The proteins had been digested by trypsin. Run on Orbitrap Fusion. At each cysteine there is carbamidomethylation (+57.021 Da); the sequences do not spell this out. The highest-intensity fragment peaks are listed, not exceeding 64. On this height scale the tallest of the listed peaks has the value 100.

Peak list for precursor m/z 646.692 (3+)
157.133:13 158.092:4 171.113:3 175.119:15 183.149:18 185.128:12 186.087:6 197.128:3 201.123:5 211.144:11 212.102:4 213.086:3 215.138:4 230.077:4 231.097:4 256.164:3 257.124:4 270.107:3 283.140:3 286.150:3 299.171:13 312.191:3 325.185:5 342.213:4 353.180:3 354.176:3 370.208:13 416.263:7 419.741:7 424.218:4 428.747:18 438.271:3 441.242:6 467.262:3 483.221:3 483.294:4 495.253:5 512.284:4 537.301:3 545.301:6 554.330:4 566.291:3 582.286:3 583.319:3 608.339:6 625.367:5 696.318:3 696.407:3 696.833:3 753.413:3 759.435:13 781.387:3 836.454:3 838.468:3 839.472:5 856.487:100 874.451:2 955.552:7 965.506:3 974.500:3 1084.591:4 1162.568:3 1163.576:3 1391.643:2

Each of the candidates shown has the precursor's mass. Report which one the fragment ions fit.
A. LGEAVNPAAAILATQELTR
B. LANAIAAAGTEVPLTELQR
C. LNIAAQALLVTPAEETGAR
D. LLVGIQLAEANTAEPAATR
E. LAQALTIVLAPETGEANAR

(B)
A count of matched b and y ions gives 2 for A, 15 for B, 2 for C, 1 for D and 2 for E.

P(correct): 0.99
Ions assigned: 856.487 is y7, 428.747 is y7 2+, 183.149 is int PL-CO, 175.119 is y1, 157.133 is a2, 370.208 is b4, 759.435 is y6, 299.171 is b3, 185.128 is b2, 211.144 is int PL, 419.741 is y7-H2O 2+, 416.263 is y3, 955.552 is y8, 545.301 is y4, 608.339 is b7-NH3, 186.087 is int AN, 625.367 is b7, 231.097 is int TE, 554.330 is b6, 483.294 is b5, 215.138 is int LT, 257.124 is int ANA, 342.213 is a4, 1084.591 is y9, 158.092 is y1-NH3, 965.506 is b11-H2O, 256.164 is int AIA, 353.180 is b4-NH3, 838.468 is y7-H2O, 537.301 is b6-NH3, 197.128 is int VP, 696.407 is b8, 312.191 is int PLT, 836.454 is b10-H2O, 286.150 is y2-NH3, 213.086 is int TE-H2O